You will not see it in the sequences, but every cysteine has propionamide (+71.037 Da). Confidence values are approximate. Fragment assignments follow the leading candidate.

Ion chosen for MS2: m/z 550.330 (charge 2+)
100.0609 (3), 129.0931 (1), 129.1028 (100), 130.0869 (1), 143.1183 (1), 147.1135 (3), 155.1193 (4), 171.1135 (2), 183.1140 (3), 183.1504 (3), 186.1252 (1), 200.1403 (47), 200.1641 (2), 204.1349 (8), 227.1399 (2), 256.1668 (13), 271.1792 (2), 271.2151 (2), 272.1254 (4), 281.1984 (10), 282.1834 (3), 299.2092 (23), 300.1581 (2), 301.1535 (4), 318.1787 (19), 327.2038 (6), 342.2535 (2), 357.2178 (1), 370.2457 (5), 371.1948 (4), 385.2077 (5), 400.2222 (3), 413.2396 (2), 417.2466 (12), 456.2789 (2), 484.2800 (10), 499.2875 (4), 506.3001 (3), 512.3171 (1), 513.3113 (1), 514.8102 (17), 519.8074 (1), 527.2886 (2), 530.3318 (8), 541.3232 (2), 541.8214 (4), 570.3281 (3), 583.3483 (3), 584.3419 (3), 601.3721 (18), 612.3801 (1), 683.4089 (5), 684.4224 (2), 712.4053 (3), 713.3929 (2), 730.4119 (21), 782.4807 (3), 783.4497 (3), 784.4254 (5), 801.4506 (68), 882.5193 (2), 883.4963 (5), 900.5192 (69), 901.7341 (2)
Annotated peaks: 147.1135 (y1 +K); 204.1349 (y2 +G); 318.1787 (y3 +N); 417.2466 (y4 +V); 530.3318 (y5 +L); 601.3721 (y6 +A); 730.4119 (y7 +E); 801.4506 (y8 +A); 900.5192 (y9 +V); 514.8102 (y10++ +K); 200.1403 (b2 +AK); 299.2092 (b3 +V); 370.2457 (b4 +A); 499.2875 (b5 +E); 570.3281 (b6 +A); 683.4089 (b7 +L); 782.4807 (b8 +V); 129.1028 (y1-H2O); 130.0869 (y1-NH3); 186.1252 (y2-H2O); 301.1535 (y3-NH3); 400.2222 (y4-NH3); 584.3419 (y6-NH3); 712.4053 (y7-H2O); 713.3929 (y7-NH3); 784.4254 (y8-NH3); 883.4963 (y9-NH3); 506.3001 (y10-NH3++); 183.1140 (b2-NH3); 281.1984 (b3-H2O); 282.1834 (b3-NH3); 271.2151 (a3); 342.2535 (a4); 541.3232 (parent-H2O++); 541.8214 (parent-NH3++); 143.1183 (int VA-CO); 171.1135 (int VA); 272.1254 (int AEA); 300.1581 (int VAE); 327.2038 (int LVN); 371.1948 (int VAEA); 385.2077 (int AEAL); 413.2396 (int EALV)
Proposed peptide: AKVAEALVNGK
P(correct): 99%
Modified residues: none
Calculated mass: 1098.6397 Da
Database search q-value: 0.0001
Protein: UPF0251 protein SAMN02745219_01049 (SAMN02745219_01049, A0A1M6DY21)
Residues: 75-85
Measured neutral mass: 1098.645 Da
Residues the ladder does not order: none

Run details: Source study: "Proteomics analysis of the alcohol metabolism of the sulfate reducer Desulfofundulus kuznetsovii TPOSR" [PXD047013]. The sample under study is from Desulfofundulus sp. TPOSR. Sample conditions: strain: TPOSR (DSM 110707); genome: GCF_011393055.1; material: cells; treatment: lactate (20 mM) as electron donor; time: mid-exponential phase. Cleaved with trypsin. Fragmentation: HCD; instrument: Orbitrap Exploris 480.